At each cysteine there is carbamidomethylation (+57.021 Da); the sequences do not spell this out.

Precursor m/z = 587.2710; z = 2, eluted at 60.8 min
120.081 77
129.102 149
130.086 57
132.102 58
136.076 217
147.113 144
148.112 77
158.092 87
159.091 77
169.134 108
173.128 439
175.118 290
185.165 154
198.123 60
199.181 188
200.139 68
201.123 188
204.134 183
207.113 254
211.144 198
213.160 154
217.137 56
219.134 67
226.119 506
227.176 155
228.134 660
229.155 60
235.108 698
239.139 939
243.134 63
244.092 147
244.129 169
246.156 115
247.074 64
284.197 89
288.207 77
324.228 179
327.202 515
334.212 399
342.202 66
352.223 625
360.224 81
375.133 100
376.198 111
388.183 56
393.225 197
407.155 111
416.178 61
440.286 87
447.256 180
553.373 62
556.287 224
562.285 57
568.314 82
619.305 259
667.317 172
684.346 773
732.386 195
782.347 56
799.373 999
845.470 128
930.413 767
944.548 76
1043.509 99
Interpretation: [+43.0058]-SLMDQYFAR, 0.99
Elemental formula: C51H76N14O16S; Theoretical neutral mass: 1172.5284 Da; Mass error: -0.8 ppm; Share of listed intensity explained: 36%; From protein: Eukaryotic translation initiation factor 4 gamma 2 (EIF4G2, P78344); Protein positions: 272-280; Precursor neutral mass: 1172.527 Da; Residues the ladder does not order: S1-L2
Peak assignments:
ion	m/z
y1	175.118
y2	246.156
y3	393.225
y4	556.287
y5	684.346
y6	799.373
y7	930.413
b2	244.129
y1-NH3	158.092
y3-NH3	376.198
y5-NH3	667.317
y6-NH3	782.347
b2-H2O	226.119
int MDQ	375.133
int DQY	407.155
imm. F	120.081
imm. Y	136.076

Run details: Sample source (organism): Homo sapiens. Sample details: clinical group: histologically normal; time: adult; material: monocytes; extract: basic reversed-phase peptide fractionation; method: basic reversed-phase fractionation, LTQ Orbitrap Elite; fraction: 24. Digestion enzyme: trypsin. Peptide fragmentation: HCD.